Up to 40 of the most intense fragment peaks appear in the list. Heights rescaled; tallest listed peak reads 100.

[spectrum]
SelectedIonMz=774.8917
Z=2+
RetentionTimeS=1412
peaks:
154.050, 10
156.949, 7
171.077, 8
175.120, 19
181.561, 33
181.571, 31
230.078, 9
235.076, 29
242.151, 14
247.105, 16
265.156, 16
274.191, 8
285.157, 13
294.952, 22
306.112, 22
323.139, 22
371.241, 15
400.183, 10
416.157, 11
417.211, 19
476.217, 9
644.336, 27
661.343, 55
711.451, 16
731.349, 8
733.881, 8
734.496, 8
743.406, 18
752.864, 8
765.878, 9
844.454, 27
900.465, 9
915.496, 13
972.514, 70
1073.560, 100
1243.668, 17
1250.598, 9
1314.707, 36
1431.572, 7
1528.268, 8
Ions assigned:
175.120	y_1 +R
274.191	y_2 +V
371.241	y_3 +P
644.336	y_6 +GSE
743.406	y_7 +V
844.454	y_8 +T
915.496	y_9 +A
972.514	y_10 +G
1073.560	y_11 +T
1243.668	y_12 +K[Acetyl]
1314.707	y_13 +A
235.076	b_2 +SM[Oxidation]
306.112	b_3 +A
476.217	b_4 +K[Acetyl]
171.077	b_2-CH4SO
765.878	prec-H2O++
242.151	internal AK[Acetyl]
Peptide candidates: {"SM[Oxidation]AK[Acetyl]TGATVGSEPVR": "confident"}
Modifications: oxidation on M2 and acetylation on K4 | Formula: C63H109N19O24S | Calculated monoisotopic mass: 1547.7614 Da | Error: +4.8 ppm | Bond coverage: 11 of 14 | Protein's organism: Saccharomyces cerevisiae | Residues the ladder does not order: S1-M2, G10-E12

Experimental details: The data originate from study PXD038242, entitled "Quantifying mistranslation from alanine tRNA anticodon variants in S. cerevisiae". Organism: Saccharomyces cerevisiae. Sample conditions: material: cells; medium: medium lacking leucine and uracil. The peptides come from proteins digested with trypsin. These are HCD spectra acquired on Orbitrap Eclipse.